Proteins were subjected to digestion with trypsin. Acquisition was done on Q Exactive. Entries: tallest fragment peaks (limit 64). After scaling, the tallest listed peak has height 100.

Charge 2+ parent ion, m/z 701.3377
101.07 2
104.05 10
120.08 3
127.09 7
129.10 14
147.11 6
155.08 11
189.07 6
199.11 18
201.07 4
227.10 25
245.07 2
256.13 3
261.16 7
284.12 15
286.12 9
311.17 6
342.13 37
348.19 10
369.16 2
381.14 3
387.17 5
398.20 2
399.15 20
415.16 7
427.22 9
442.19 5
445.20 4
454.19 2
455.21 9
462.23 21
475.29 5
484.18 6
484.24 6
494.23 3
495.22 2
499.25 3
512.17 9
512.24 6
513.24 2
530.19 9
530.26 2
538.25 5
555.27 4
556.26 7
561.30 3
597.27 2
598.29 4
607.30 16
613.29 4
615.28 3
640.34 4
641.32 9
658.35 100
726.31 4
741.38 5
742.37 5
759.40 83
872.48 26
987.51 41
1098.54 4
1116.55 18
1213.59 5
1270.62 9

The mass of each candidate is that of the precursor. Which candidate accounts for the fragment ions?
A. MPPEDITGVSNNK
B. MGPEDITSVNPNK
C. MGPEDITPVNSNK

Answer: C

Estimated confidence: 99%
Fragment ions: {"y1": 147.11, "y2": 261.16, "y3": 348.19, "y4": 462.23, "y5": 561.30, "y6": 658.35, "y7": 759.40, "y8": 872.48, "y9": 987.51, "y10": 1116.55, "y11²⁺": 607.30, "y12": 1270.62, "b2": 189.07, "b3": 286.12, "b4": 415.16, "b5": 530.19, "y1-H2O": 129.10, "y4-NH3": 445.20, "y6-H2O": 640.34, "y6-NH3": 641.32, "y7-H2O": 741.38, "y7-NH3": 742.37, "y10-H2O": 1098.54, "b7-H2O": 726.31, "a4": 387.17, "int GP-CO": 127.09, "int GP": 155.08, "int TP": 199.11, "int PE": 227.10, "int ED": 245.07, "int GPE": 284.12, "int PVN": 311.17, "int PED": 342.13, "int PVNS": 398.20, "int GPED": 399.15, "int DITP": 427.22, "int PEDI": 455.21, "int PVNSN": 512.24, "int PEDIT": 556.26, "imm(M)": 104.05}